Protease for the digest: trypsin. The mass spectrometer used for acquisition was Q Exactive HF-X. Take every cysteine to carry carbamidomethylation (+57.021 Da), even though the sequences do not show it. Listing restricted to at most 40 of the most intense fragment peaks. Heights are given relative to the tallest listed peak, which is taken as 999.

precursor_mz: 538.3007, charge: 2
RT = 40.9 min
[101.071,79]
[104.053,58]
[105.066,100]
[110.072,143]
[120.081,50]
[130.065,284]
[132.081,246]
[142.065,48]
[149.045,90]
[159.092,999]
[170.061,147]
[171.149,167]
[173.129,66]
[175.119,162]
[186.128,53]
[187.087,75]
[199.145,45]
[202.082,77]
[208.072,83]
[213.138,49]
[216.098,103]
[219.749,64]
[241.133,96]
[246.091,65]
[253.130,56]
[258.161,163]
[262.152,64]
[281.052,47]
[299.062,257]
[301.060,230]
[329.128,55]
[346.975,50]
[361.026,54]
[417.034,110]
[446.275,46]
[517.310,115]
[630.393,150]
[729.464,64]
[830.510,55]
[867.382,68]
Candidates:
1. MNTVIAALSR (prob. 99%)
PTMs: none
Chemical formula: C45H82N14O14S
Theoretical neutral mass: 1074.5856 Da
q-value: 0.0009
Order taken from the database: M1-N2, A7-L8
Fragment matches: 175.119 [y1]; 262.152 [y2]; 446.275 [y4]; 517.310 [y5]; 630.393 [y6]; 729.464 [y7]; 830.510 [y8]; 246.091 [b2]; 329.128 [b3-H2O]; 104.053 [immonium M]